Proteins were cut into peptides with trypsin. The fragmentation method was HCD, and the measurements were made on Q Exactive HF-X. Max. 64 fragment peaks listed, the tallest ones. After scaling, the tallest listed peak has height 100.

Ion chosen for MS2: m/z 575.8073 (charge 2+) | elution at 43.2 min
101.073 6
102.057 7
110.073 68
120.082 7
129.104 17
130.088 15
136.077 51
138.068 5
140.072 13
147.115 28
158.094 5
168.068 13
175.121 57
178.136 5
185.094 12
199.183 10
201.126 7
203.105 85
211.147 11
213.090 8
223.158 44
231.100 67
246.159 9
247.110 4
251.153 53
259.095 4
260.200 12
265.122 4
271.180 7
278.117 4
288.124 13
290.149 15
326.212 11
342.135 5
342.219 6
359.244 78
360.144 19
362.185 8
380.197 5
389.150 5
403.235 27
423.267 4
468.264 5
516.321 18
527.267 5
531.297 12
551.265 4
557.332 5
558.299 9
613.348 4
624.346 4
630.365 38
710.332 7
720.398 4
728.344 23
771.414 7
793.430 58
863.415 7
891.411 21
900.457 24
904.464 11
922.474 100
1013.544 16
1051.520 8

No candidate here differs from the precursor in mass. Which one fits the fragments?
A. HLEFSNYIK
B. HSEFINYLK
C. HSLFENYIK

It is A, HLEFSNYIK.

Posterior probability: 0.99
Annotated peaks:
| m/z | ion |
|---|---|
| 147.115 | y(1) |
| 260.200 | y(2) |
| 423.267 | y(3) |
| 624.346 | y(5) |
| 771.414 | y(6) |
| 900.457 | y(7) |
| 1013.544 | y(8) |
| 251.153 | b(2) |
| 380.197 | b(3) |
| 527.267 | b(4) |
| 728.344 | b(6) |
| 891.411 | b(7) |
| 129.104 | y(1)-H2O |
| 130.088 | y(1)-NH3 |
| 362.185 | b(3)-H2O |
| 710.332 | b(6)-H2O |
| 223.158 | a(2) |
| 863.415 | a(7) |
| 102.057 | imm E |
| 110.073 | imm H |
| 120.082 | imm F |
| 136.077 | imm Y |